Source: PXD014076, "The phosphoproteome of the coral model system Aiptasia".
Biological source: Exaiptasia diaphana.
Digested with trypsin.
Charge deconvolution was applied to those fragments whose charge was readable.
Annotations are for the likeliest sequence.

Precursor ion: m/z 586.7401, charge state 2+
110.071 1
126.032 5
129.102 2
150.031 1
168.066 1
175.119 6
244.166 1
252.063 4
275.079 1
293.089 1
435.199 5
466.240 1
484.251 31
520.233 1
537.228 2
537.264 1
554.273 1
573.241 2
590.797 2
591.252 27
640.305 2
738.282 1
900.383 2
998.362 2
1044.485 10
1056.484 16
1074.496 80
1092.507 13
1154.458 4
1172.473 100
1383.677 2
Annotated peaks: 175.119: y1 +R, 484.251: y4 +PPD, 738.282: y6 +SS(+79.97), 435.199: b3 +RYD, 998.362: b8, 466.240: y4-H2O, 640.305: y6-H3PO4, 591.252: b5-H3PO4, 900.383: b8-H3PO4, 1172.473: p
Proposed peptide: RYDSS(+79.97)PPDR
Posterior probability: 75%
Also possible: RYDS(+79.97)SPPDR (15%)
The fragments leave the site open.
Source protein: Msx2-interacting protein (A0A913YPX2)